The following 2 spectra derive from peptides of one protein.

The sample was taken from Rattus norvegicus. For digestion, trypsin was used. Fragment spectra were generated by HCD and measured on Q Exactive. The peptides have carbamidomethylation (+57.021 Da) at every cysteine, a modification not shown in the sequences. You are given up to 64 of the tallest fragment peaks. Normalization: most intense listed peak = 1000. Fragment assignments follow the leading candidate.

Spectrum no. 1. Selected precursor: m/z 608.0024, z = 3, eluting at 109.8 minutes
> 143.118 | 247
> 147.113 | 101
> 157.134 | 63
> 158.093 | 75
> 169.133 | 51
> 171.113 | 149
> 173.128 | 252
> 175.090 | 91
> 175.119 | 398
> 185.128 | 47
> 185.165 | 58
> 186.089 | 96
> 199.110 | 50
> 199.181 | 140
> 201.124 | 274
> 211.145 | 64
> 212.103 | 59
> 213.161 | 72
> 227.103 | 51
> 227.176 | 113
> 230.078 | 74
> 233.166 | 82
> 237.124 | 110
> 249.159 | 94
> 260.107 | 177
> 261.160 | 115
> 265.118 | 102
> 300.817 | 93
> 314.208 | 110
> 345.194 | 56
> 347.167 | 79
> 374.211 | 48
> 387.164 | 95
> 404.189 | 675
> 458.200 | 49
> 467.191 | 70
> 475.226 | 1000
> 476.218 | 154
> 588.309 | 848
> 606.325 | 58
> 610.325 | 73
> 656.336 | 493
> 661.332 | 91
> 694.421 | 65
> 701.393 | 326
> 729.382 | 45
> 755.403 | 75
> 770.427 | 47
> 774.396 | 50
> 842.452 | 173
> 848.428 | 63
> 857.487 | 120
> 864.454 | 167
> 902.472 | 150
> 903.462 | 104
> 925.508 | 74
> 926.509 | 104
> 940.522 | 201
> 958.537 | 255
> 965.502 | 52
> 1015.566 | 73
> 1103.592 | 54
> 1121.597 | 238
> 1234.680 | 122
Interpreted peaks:
175.119,y1 +R
347.167,y3 +GD
404.189,y4 +G
475.226,y5 +A
588.309,y6 +I
701.393,y7 +L
864.454,y8 +Y
965.502,y9 +T
171.113,b2 +GL
694.421,b7
857.487,b8 +Y
958.537,b9 +T
1121.597,b10 +Y
1234.680,b11 +L
158.093,y1-NH3
387.164,y4-NH3
458.200,y5-NH3
940.522,b9-H2O
1103.592,b10-H2O
143.118,a2
157.134,internal IA-CO
185.128,internal IA
186.089,internal GQ
199.181,internal LI-CO
211.145,internal PL
227.176,internal LI
230.078,internal GGD
237.124,internal YT-CO
265.118,internal YT
Candidates, best first:
  GLGQKPLYTYLIAGGDR (99%)

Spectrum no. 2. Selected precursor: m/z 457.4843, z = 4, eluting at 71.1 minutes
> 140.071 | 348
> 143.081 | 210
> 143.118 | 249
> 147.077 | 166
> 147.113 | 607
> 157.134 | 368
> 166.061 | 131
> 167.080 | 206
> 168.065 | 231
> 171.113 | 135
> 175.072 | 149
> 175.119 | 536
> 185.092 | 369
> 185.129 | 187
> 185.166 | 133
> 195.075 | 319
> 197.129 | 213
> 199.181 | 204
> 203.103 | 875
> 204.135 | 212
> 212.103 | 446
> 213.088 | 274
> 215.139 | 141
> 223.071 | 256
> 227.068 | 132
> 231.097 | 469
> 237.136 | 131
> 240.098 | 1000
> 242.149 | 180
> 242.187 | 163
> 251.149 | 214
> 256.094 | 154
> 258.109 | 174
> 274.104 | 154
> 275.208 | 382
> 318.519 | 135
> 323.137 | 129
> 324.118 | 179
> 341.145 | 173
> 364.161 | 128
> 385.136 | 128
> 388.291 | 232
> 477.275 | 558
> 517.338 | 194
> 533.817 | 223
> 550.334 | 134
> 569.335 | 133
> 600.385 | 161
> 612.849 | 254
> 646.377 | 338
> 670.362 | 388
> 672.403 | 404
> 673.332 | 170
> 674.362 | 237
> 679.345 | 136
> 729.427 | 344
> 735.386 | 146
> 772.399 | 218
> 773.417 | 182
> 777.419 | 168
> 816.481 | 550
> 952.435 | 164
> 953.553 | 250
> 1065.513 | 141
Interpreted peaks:
147.113,y1 +K
275.208,y2 +K
388.291,y3 +L
517.338,y4 +E
646.377,y5 +E
816.481,y7 +GI
953.553,y8 +H
477.275,y8++
318.519,y8+++
533.817,y9++ +L
569.335,y10++ +A
612.849,y11++ +S
670.362,y12++ +D
258.109,b2 +EQ
240.098,b2-H2O
341.145,b3-H2O
256.094,internal DSA-H2O
274.104,internal DSA
Candidates, best first:
  EQTEDSALHGIEELKK (99%)

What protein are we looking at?
Glucokinase regulatory protein (Gckr, Q07071).

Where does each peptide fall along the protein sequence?
GLGQKPLYTYLIAGGDR (127-143), EQTEDSALHGIEELKK (150-165).

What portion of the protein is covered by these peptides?
Of 627 residues, they cover 33 (5%).